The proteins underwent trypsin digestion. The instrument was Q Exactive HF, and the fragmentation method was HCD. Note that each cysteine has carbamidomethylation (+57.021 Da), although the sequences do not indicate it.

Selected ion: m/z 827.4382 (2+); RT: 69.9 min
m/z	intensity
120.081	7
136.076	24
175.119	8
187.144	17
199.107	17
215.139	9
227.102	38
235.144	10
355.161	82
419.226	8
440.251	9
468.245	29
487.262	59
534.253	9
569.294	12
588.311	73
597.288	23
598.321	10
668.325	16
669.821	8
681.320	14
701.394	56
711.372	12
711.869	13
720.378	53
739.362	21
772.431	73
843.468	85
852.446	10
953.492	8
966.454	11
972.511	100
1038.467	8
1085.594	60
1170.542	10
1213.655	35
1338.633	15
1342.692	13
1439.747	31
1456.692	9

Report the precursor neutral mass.
1652.862 Da [(m/z − 1.00728) × 2].

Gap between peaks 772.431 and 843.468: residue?
The peaks are 71.037 apart, matching alanine (A) with residue mass 71.037.

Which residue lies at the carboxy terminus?
R = arginine.

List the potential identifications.
ITPEQLEAAITPNTR [probable]

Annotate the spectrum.
175.119 y(1)
487.262 y(4)
588.311 y(5)
701.394 y(6)
772.431 y(7)
843.468 y(8)
972.511 y(9)
1085.594 y(10)
1213.655 y(11)
1342.692 y(12)
1439.747 y(13)
720.378 y(13) 2+
215.139 b(2)
569.294 b(5)
953.492 b(9)
598.321 y(11)-H2O 2+
711.372 y(13)-H2O 2+
711.869 y(13)-NH3 2+
187.144 a(2)
199.107 internal TP
227.102 internal PE
355.161 internal PEQ
468.245 internal PEQL
597.288 internal PEQLE
668.325 internal PEQLEA

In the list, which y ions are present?
y1, y4, y5, y6, y7, y8, y9, y10, y11, y12 and y13.

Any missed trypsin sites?
Zero missed sites.